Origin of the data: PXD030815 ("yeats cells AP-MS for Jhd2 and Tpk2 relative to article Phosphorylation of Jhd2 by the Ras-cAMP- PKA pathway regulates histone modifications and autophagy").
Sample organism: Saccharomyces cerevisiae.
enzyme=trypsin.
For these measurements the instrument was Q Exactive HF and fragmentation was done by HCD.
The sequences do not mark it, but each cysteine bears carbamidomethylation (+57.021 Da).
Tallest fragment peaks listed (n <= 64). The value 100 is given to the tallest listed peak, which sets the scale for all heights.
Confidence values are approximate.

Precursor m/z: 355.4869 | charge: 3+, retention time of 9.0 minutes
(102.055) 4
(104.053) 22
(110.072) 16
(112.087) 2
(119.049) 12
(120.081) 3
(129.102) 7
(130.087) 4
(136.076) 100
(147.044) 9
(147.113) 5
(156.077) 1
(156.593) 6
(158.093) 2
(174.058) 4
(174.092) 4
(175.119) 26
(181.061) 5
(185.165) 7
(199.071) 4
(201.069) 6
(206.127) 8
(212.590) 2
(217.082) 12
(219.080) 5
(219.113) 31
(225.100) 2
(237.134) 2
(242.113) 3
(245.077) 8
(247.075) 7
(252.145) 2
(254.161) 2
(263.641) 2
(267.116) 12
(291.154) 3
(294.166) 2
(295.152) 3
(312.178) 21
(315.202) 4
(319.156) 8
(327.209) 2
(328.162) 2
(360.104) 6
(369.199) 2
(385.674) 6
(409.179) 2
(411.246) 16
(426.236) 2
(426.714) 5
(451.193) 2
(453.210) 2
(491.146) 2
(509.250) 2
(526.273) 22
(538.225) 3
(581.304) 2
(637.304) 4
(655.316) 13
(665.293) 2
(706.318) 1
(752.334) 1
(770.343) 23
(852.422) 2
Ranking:
1. YMDEDVHR (prob. 0.99)
Chemical formula: C44H65N13O16S; Calculated mass: 1063.4393 Da; Precursor error: -0.4 ppm; Matched intensity: 72%; Source protein: Amidophosphoribosyltransferase (ADE4, P04046); Position in protein: 117-124; Measured neutral mass: 1063.439 Da; Order not shown by the fragments: none
Annotation:
(102.055) 4 = Imm-E
(104.053) 22 = Imm-M
(110.072) 16 = Imm-H
(112.087) 2 = Imm-R-17
(119.049) 12 = ?
(120.081) 3 = ?
(129.102) 7 = ?
(130.087) 4 = ?
(136.076) 100 = Imm-Y
(147.044) 9 = ?
(147.113) 5 = ?
(156.077) 1 = ?
(156.593) 6 = y2(2+)
(158.093) 2 = y1-17
(174.058) 4 = ?
(174.092) 4 = ?
(175.119) 26 = y1
(181.061) 5 = ?
(185.165) 7 = ?
(199.071) 4 = ?
(201.069) 6 = ?
(206.127) 8 = y3(2+)
(212.590) 2 = ?
(217.082) 12 = DE-28 internal
(219.080) 5 = MD-28 internal
(219.113) 31 = ?
(225.100) 2 = ?
(237.134) 2 = VH internal
(242.113) 3 = ?
(245.077) 8 = DE internal
(247.075) 7 = MD internal
(252.145) 2 = ?
(254.161) 2 = ?
(263.641) 2 = y4(2+)
(267.116) 12 = a2
(291.154) 3 = ?
(294.166) 2 = y2-18
(295.152) 3 = y2-17
(312.178) 21 = y2
(315.202) 4 = ?
(319.156) 8 = y5-18(2+)
(327.209) 2 = ?
(328.162) 2 = y5(2+)
(360.104) 6 = DED internal
(369.199) 2 = ?
(385.674) 6 = y6(2+)
(409.179) 2 = ?
(411.246) 16 = y3
(426.236) 2 = ?
(426.714) 5 = ?
(451.193) 2 = y7(2+)
(453.210) 2 = ?
(491.146) 2 = MDED internal
(509.250) 2 = y4-17
(526.273) 22 = y4
(538.225) 3 = ?
(581.304) 2 = ?
(637.304) 4 = y5-18
(655.316) 13 = y5
(665.293) 2 = ?
(706.318) 1 = ?
(752.334) 1 = y6-18
(770.343) 23 = y6
(852.422) 2 = ?